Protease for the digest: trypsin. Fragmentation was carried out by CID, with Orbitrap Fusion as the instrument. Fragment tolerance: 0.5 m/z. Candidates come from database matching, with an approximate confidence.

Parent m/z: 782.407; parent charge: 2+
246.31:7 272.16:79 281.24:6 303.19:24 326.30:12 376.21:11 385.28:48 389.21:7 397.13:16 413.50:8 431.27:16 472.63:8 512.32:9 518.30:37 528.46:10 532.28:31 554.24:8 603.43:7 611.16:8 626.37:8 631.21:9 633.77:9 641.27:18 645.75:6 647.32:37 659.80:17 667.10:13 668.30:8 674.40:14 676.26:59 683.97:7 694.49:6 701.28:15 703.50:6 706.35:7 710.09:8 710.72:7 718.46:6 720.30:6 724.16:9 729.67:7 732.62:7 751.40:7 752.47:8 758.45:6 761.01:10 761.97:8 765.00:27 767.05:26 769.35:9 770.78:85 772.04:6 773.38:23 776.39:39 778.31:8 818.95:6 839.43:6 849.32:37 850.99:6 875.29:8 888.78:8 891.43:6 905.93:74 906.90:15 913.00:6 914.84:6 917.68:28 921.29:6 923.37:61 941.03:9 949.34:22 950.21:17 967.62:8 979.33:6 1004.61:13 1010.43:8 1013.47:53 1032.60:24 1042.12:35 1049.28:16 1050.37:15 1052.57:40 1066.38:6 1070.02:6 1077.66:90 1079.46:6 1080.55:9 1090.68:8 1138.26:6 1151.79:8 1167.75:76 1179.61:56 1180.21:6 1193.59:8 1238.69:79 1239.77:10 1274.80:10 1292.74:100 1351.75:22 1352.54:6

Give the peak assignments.
mz,ion
272.16,y2
326.30,b3
385.28,y3
397.13,b4
512.32,b5
532.28,y4
641.27,b6
647.32,y5
676.26,y11++
758.45,y6-H2O
773.38,precursor-H2O++
776.39,y6
917.68,b8
923.37,y7
1032.60,b9
1052.57,y8
1167.75,y9
1179.61,b10
1238.69,y10
1239.77,y10 isotope
1274.80,b11-H2O
1292.74,b11
1351.75,y11

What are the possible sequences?
#1 VLIADEFEDFLPR - 99%

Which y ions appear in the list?
y2, y3, y4, y5, y6, y7, y8, y9, y10 and y11.